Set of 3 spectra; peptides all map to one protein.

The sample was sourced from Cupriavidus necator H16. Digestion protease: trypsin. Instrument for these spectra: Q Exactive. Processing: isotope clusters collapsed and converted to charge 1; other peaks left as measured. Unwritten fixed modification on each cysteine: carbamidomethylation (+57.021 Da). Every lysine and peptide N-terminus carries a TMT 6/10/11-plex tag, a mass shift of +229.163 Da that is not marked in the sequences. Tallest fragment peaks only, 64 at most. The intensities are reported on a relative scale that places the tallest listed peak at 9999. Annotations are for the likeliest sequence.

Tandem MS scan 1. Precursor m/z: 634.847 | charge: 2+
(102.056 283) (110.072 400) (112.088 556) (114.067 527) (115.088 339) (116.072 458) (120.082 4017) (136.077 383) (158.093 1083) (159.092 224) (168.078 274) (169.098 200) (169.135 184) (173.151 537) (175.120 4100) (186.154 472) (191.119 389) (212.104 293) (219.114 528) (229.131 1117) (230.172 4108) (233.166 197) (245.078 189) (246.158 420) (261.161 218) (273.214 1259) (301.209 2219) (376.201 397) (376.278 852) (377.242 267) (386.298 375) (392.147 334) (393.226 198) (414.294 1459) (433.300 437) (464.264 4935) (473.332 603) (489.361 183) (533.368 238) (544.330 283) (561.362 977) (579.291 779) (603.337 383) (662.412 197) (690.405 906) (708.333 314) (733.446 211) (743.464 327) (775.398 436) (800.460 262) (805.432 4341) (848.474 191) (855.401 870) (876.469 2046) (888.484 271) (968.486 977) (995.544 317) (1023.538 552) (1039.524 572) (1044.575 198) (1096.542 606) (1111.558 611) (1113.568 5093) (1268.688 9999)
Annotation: y1 175.12 | y2 246.16 | y3 393.23 | y4 464.26 | y5 579.29 | y6 708.33 | y7 855.40 | y8 968.49 | b1 301.21 | b2 414.29 | b3 561.36 | b4 690.41 | b5 805.43 | b6 876.47 | b7 1023.54 | y1-NH3 158.09 | y2-NH3 229.13 | y3-NH3 376.20 | a1 273.21 | a2 386.30 | a3 533.37 | a4 662.41 | a6 848.47 | a7 995.54 | prec 1268.69 | int(AF-CO) 191.12 | int(AF) 219.11 | int(LF-CO) 233.17 | int(ED) 245.08 | int(LF) 261.16 | int(FED) 392.15 | imm(E) 102.06 | imm(R-NH3) 112.09 | imm(F) 120.08 | whole tag 230.17
First choice: ALFEDAFAR
Match confidence: 99%

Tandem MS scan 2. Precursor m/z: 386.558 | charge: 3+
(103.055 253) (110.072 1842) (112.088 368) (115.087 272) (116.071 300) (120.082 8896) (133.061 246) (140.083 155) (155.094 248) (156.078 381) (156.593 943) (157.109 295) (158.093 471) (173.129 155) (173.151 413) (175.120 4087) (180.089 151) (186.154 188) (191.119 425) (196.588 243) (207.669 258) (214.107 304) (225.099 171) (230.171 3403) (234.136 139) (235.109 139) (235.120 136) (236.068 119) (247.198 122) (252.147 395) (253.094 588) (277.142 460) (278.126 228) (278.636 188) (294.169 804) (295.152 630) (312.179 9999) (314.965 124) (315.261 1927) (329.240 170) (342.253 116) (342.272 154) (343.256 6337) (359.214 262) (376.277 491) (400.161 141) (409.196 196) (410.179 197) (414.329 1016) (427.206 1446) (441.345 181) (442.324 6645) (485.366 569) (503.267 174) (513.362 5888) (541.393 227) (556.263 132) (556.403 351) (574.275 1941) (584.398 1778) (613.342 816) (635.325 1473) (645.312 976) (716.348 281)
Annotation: y1 175.12 | y2 312.18 | y2^2 156.59 | y3 427.21 | y3^2 214.11 | y4 574.28 | y5 645.31 | y6 716.35 | b1 343.26 | b2 442.32 | b3 513.36 | b4 584.40 | y1-H2O 157.11 | y1-NH3 158.09 | y2-H2O 294.17 | y2-NH3 295.15 | y3-H2O 409.20 | y3-NH3 410.18 | y4-H2O 556.26 | y4-H2O^2 278.64 | a1 315.26 | a2 414.33 | a3 485.37 | a4 556.40 | int(DH-CO) 225.10 | int(DH) 253.09 | int(FDH) 400.16 | imm(H) 110.07 | imm(R-NH3) 112.09 | imm(F) 120.08 | whole tag 230.17
First choice: LVAAFDHR
Match confidence: 99%

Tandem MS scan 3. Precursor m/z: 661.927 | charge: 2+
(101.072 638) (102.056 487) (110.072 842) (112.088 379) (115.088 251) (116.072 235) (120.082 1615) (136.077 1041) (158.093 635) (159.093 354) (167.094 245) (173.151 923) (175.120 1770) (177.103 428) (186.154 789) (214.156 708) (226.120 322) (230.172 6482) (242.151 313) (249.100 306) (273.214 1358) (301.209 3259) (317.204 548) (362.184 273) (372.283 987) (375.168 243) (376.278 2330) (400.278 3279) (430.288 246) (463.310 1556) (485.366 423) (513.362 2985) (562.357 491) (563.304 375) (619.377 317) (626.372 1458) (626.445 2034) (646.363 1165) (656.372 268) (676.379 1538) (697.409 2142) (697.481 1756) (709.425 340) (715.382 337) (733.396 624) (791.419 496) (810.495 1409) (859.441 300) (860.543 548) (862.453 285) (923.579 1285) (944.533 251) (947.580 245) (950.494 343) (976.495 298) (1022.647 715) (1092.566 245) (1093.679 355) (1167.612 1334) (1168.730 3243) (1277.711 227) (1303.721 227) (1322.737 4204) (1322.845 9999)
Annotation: y1 376.28 | y2 463.31 | y3 626.37 | y4 697.41 | y5 810.50 | y6 923.58 | y7 1022.65 | b1 301.21 | b2 400.28 | b3 513.36 | b4 626.45 | b5 697.48 | b6 860.54 | b7 947.58 | a1 273.21 | a2 372.28 | a3 485.37 | prec 1322.85 | imm(Y) 136.08 | whole tag 230.17
First choice: AVLLAYSK
Match confidence: 99%

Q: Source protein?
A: NAD-glutamate dehydrogenase (gudB, Q0KBX7).